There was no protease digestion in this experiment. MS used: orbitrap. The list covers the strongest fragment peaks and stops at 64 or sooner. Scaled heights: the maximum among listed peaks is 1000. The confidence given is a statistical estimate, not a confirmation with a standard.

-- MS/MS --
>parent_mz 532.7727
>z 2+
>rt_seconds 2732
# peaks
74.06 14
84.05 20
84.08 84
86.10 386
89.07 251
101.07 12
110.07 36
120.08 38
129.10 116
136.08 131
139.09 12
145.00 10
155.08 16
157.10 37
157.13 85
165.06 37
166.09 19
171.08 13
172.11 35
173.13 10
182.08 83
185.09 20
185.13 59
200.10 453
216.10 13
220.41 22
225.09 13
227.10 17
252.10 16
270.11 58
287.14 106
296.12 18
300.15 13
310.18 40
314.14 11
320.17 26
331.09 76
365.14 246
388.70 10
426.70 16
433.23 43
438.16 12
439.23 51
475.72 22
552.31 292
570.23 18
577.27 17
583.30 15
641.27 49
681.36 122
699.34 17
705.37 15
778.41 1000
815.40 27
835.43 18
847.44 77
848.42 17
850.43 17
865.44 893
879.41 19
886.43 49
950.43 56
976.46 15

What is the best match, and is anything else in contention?
AQSPELRTY - 0.99

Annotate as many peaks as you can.
imm. T = 74.06; imm. E-H2O = 84.05; imm. L/I = 86.10; imm. Q = 101.07; imm. Y = 136.08; internal SP-CO = 157.10; a2 = 172.11; y1 = 182.08; internal SP = 185.09; b2 = 200.10; internal QS = 216.10; internal PE = 227.10; b3-NH3 = 270.11; b3 = 287.14; internal SPE-H2O = 296.12; internal SPE = 314.14; y7 2+ = 433.23; y3 = 439.23; y4 = 552.31; y5 = 681.36; y6 = 778.41; y7-H2O = 847.44; y7-NH3 = 848.42; y7 = 865.44; y8-NH3 = 976.46

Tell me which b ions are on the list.
b2 and b3.

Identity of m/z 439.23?
Identity of m/z 439.23: y3 - the last 3 residues (RTY), charge 1+.

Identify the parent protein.
28S rRNA (uridine-N(3))-methyltransferase (SPOUT1, Q5T280), residues 87 to 95.